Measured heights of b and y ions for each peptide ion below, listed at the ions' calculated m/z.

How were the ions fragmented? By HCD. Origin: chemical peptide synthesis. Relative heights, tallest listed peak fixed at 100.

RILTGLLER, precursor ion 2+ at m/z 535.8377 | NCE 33
    175.119 <100%> "y1"
    270.192 <2%> "b2"
    304.162 <3%> "y2"
    383.277 <2%> "b3"
    384.261 <2%> "b7++"
    417.246 <2%> "y3"
    484.324 <3%> "b4"
    530.330 <2%> "y4"
    541.346 <12%> "b5"
    587.351 <8%> "y5"
    654.430 <37%> "b6"
    688.399 <14%> "y6"
    767.514 <32%> "b7"
    801.483 <29%> "y7"
    896.556 <56%> "b8"
    914.567 <42%> "y8"

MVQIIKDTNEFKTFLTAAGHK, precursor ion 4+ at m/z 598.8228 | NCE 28
    147.113 <5%> "y1"
    206.619 <1%> "y4++"
    231.116 <34%> "b2"
    284.172 <2%> "y2"
    292.661 <8%> "y6++"
    341.193 <3%> "y3"
    349.203 <2%> "y7++"
    359.175 <21%> "b3"
    407.564 <1%> "y11+++"
    412.230 <9%> "y4"
    414.736 <1%> "b7++"
    450.579 <1%> "y12+++"
    465.260 <2%> "b8++"
    472.259 <5%> "b4"
    473.261 <4%> "y9++"
    483.259 <16%> "b12+++"
    483.267 <16%> "y5"
    522.275 <3%> "y14+++"
    522.281 <3%> "b9++"
    584.315 <18%> "y6"
    586.803 <6%> "b10++"
    603.316 <8%> "y16+++"
    603.659 <9%> "b15+++"
    610.843 <7%> "y11++"
    641.011 <20%> "y17+++"
    675.364 <3%> "y12++"
    678.705 <37%> "y18+++"
    697.399 <5%> "y7"
    721.392 <100%> "y19+++"
    724.384 <3%> "b12++"
    732.386 <5%> "y13++"
    749.393 <3%> "b20+++"
    754.414 <29%> "y20+++"
    774.908 <2%> "b13++"
    782.910 <3%> "y14++"
    828.465 <3%> "b7"
    840.423 <8%> "y15++"
    844.468 <2%> "y8"
    848.442 <6%> "b14++"
    904.471 <6%> "y16++"
    904.984 <7%> "b15++"
    945.515 <5%> "y9"
    961.013 <5%> "y17++"

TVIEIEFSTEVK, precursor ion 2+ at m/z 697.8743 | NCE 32
    147.113 <17%> "y1"
    201.123 <100%> "b2"
    246.181 <11%> "y2"
    314.207 <18%> "b3"
    375.224 <6%> "y3"
    443.250 <19%> "b4"
    476.271 <13%> "y4"
    476.753 <2%> "y8++"
    556.334 <2%> "b5"
    563.304 <19%> "y5"
    597.816 <1%> "y10++"
    685.377 <1%> "b6"
    710.372 <38%> "y6"
    839.415 <47%> "y7"
    919.477 <1%> "b8"
    952.499 <61%> "y8"
    1081.541 <58%> "y9"
    1194.625 <57%> "y10"

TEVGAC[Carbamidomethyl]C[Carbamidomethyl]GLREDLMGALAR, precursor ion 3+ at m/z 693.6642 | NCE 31
    175.119 <19%> "y1"
    231.098 <84%> "b2"
    330.166 <8%> "b3"
    387.187 <4%> "b4"
    487.299 <11%> "y5"
    566.301 <6%> "y10++"
    618.339 <6%> "y6"
    651.353 <9%> "y12++"
    811.384 <29%> "y14++"
    846.450 <8%> "y8"
    846.903 <16%> "y15++"
    875.413 <100%> "y16++"
    924.948 <77%> "y17++"
    975.493 <4%> "y9"

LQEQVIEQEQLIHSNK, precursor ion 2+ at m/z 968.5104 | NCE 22
    348.188 <1%> "y3"
    371.193 <1%> "b3"
    485.247 <2%> "y4"
    598.320 <1%> "b5"
    598.331 <1%> "y5"
    711.404 <1%> "b6"
    711.415 <1%> "y6"
    840.446 <1%> "b7"
    847.939 <1%> "y14++"
    968.505 <100%> "b8"
    968.516 <100%> "y8"
    1225.606 <2%> "b10"
    1225.617 <2%> "y10"
    1338.690 <2%> "b11"
    1338.701 <2%> "y11"
    1437.770 <1%> "y12"
    1451.774 <1%> "b12"
    1588.833 <1%> "b13"